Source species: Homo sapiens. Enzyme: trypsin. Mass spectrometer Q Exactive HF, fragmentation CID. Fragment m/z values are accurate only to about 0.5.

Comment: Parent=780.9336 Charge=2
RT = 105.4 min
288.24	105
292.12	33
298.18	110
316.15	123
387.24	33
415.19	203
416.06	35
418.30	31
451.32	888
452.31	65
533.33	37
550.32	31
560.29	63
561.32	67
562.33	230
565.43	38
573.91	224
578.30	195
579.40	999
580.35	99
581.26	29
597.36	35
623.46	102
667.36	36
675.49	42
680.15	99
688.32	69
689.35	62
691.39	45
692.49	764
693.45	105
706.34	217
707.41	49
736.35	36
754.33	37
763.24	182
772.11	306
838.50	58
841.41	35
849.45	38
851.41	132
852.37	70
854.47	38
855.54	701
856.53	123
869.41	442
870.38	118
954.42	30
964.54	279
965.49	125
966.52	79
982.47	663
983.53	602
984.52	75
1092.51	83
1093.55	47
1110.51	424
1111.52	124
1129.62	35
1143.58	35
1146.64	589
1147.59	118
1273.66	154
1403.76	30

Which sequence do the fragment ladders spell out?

The precursor appears at m/z 780.9336 with charge 2+; its neutral mass is 1559.853 Da.

y ladder as read from the C-terminus, with water plus a proton (19.018) as the base:
y1 451.32: +432.30 = K(+304.21)
y2 579.40: +128.08 = Q
y3 692.49: +113.09 = L/I
y4 855.54: +163.05 = Y
y6 1146.64: +291.10 = a gap (could be C(+57.02) + M, or Q + Y, in either order)
Step from the last y ion to MH+: 414.22 = an unresolved gap

Here is the b series, read from the N-terminus and starting from a proton (1.007):
b? 316.15: +315.14 = a gap (could be E + W, in either order)
b? 415.19: +99.04 = V
b? 578.30: +163.11 = Y
b? 706.34: +128.04 = Q
b? 869.41: +163.07 = Y
b? 982.47: +113.06 = L/I
b? 1110.51: +128.04 = Q
Interval from the last b ion to the full peptide (MH+ less H2O): 432.34 = K(+304.21)

Sequence with mass gaps: <gap 315.14>VYQYLQK(+304.21). Each L may be isoleucine.

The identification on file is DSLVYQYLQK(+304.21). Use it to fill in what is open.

The gap of 315.14 is DSL, calculated 315.143.
Peptide mass: 1559.852 Da (calculated).

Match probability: 99%
Fragment ions:
288.24,a3
298.18,b3-18
316.15,b3
387.24,a4
415.19,b4
416.06,b4+i
451.32,y1
452.31,y1+i
550.32,a5
560.29,b5-18
561.32,y2-18
562.33,y2-17
573.91,y6^2
578.30,b5
579.40,y2
580.35,y2+i
623.46,y7^2
675.49,y3-17
680.15,y8^2
688.32,b6-18
692.49,y3
693.45,y3+i
706.34,b6
707.41,b6+i
772.11,p-18^2
838.50,y4-17
841.41,a7
851.41,b7-18
855.54,y4
856.53,y4+i
869.41,b7
870.38,b7+i
954.42,a8
964.54,b8-18
982.47,b8
1092.51,b9-18
1110.51,b9
1111.52,b9+i
1129.62,y6-17
1146.64,y6
1147.59,y6+i